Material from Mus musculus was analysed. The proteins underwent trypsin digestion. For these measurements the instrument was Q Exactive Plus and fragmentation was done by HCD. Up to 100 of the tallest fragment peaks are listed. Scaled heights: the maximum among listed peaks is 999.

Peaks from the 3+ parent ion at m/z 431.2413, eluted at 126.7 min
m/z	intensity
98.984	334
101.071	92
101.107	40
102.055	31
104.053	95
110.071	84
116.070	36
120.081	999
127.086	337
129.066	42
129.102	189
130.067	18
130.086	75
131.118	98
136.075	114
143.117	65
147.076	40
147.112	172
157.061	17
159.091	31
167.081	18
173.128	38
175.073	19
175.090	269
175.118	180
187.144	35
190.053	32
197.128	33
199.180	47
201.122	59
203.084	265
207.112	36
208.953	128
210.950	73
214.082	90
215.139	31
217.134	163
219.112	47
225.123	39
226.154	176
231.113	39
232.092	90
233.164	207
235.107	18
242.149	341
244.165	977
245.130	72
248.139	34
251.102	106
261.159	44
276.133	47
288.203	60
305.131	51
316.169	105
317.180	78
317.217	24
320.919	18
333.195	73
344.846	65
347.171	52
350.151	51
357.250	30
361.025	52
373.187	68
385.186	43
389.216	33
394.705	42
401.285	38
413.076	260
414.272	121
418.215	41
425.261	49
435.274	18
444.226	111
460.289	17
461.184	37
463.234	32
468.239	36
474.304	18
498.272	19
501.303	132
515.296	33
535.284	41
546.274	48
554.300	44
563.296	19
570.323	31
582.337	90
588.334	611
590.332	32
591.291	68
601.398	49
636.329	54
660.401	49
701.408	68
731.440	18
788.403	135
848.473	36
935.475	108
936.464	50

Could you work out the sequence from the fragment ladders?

The precursor at m/z 431.2413, charge 3+, has a neutral mass of 1290.702 Da.

y series read C-terminus first; origin at water plus a proton (19.018):
y1 147.112: +128.094 = K
y2 244.165: +97.053 = P
y3 357.250: +113.085 = L/I
y4 414.272: +57.022 = G
y5 501.303: +87.031 = S
y6 588.334: +87.031 = S
y7 701.408: +113.074 = L/I
y8 848.473: +147.065 = F
Last y ion to MH+: 443.24 = a gap that this step does not resolve

b series, read from the N-terminus, beginning at a proton (1.007):
b2 203.084: +202.077 = a gap that could be A + M, or D + S, or T + T
b3 316.169: +113.085 = L/I
b4 444.226: +128.057 = Q
b5 591.291: +147.065 = F
b? 935.475: +344.184 = a gap that this step does not resolve
Taking water and the last b ion from MH+ leaves 338.22 = a gap that this step does not resolve

That gives (202.077 Da)LQFLSSGLPK; these steps do not settle the rest. Leu and Ile weigh the same, so both are written L.

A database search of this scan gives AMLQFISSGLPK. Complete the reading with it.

202.077: AM, 202.078 by calculation
Total: 1290.701 Da calculated, 1290.702 Da from the precursor.

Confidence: 99%
Explained peaks: 101.07 Q immonium, 101.11 K immonium, 104.05 M immonium, 120.08 F immonium, 129.10 y1-H2O, 130.09 y1-NH3, 147.11 y1, 173.13 internal-IS-CO, 175.09 a2, 201.12 internal-IS, 203.08 b2, 214.08 internal-SSG-H2O, 226.15 y2-H2O, 232.09 internal-SSG, 233.16 internal-FI-CO, 242.15 y5-H2O 2+, 244.17 y2, 245.13 internal-ML, 248.14 internal-QF-CO, 261.16 internal-FI, 276.13 internal-QF, 316.17 b3, 357.25 y3, 373.19 internal-MLQ, 389.22 internal-LQF, 414.27 y4, 444.23 b4, 501.30 y5, 563.30 a5, 570.32 y6-H2O, 588.33 y6, 591.29 b5, 701.41 y7, 848.47 y8, 935.48 b9